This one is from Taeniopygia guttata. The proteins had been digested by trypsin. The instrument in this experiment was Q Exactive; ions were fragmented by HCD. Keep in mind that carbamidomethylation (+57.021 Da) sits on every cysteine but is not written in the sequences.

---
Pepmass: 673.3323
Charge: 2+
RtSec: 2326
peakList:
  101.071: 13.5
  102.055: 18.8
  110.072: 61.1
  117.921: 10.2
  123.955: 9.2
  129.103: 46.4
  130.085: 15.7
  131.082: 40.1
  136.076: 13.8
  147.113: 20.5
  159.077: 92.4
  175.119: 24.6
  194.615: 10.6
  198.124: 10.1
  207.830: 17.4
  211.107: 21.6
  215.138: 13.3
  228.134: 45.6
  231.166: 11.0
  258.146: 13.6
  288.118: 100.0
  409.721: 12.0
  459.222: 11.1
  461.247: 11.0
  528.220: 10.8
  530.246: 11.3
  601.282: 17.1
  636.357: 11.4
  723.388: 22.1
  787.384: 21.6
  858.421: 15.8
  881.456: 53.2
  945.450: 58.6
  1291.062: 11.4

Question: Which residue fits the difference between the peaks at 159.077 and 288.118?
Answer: The peaks are 129.041 apart, matching glutamate (E) with residue mass 129.043.

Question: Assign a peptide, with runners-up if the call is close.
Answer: SAEISASVAAHM[+15.9949]R, probability 99%

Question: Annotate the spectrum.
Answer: 102.055 is immonium E, 110.072 is immonium H, 131.082 is a2+, 159.077 is b2+, 175.119 is y1+, 258.146 is internal-ASV, 288.118 is b3+, 459.222 is y3+, 530.246 is y4+, 601.282 is y5+, 636.357 is y6-CH4SO+, 723.388 is y7-CH4SO+, 787.384 is y7+, 858.421 is y8+, 881.456 is y9-CH4SO+, 945.450 is y9+

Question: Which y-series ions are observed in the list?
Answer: y1, y3, y4, y5, y7, y8 and y9.

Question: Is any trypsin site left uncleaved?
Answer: No site was missed.

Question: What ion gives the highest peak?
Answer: Ion b3+ is the peak at m/z 288.118: the first 3 residues (SAE), charge 1+.